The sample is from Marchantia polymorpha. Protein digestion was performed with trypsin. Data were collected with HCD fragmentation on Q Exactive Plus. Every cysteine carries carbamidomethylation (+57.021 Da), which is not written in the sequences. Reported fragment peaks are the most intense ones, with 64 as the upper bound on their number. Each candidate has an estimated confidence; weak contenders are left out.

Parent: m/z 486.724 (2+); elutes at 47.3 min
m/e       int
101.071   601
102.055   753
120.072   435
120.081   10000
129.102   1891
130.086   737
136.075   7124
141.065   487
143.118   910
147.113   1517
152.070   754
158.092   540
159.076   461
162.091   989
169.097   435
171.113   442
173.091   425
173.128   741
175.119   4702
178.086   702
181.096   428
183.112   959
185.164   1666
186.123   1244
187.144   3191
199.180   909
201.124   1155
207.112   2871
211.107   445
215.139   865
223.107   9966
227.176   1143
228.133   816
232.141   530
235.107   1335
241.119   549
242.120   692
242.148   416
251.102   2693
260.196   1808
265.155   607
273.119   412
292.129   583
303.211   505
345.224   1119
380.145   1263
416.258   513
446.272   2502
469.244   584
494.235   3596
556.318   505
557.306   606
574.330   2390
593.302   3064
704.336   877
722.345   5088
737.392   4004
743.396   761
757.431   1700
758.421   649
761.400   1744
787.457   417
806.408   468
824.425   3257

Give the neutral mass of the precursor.
971.433 Da, from (m/z − 1.00728) × 2.

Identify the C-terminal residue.
R, arginine.

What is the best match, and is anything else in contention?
{"SYEVGFDR": "98%"}

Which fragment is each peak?
102.055 = E immonium; 120.081 = F immonium; 136.075 = Y immonium; 158.092 = y1-17; 175.119 = y1; 223.107 = a2; 251.102 = b2; 273.119 = y2-17; 380.145 = b3; 494.235 = y4; 593.302 = y5; 704.336 = y6-18; 722.345 = y6

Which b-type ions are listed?
b2 and b3.

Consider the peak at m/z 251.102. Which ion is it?
For m/z 251.102, the assignment is b2: the first 2 residues (SY), charge 1+.

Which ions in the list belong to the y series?
y1, y4, y5 and y6.